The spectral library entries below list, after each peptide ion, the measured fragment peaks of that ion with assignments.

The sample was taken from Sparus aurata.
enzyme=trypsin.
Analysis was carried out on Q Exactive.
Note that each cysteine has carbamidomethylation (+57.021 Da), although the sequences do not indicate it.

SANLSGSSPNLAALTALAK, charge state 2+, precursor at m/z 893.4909
129.102 442 y(1)-H2O
130.085 254 y(1)-NH3
136.075 858
147.112 584 y(1)
155.081 244
159.075 224 b(2)
169.096 270
183.148 549
200.138 233 y(2)-H2O
201.086 189
201.123 294 y(2)-NH3
211.143 260
215.138 185
217.080 178
218.149 167 y(2)
228.133 270
238.117 172
240.133 266
242.149 161
245.094 231
249.158 522
256.128 416
258.107 172
260.196 262
265.118 170
273.118 999 b(3)
277.153 371
316.112 188
341.217 223
351.201 200
369.211 389
375.222 232
426.196 453
462.254 173
616.401 241 y(6)
622.282 333
635.848 167
687.438 175 y(7)
735.368 301
758.474 180 y(8)
863.429 250
864.364 332
917.509 306
929.410 205
931.361 298
949.374 630
974.455 235
991.482 297
998.546 881
1011.499 180
1018.556 210
1042.486 322
1060.549 443
1082.654 735 y(11)
1104.570 276
1117.477 205
1155.581 239
1169.686 222 y(12)
1216.649 170
1256.709 200 y(13)
1270.689 691
1313.739 409 y(14)
1317.702 301
1400.766 591 y(15)
Confidence: near certain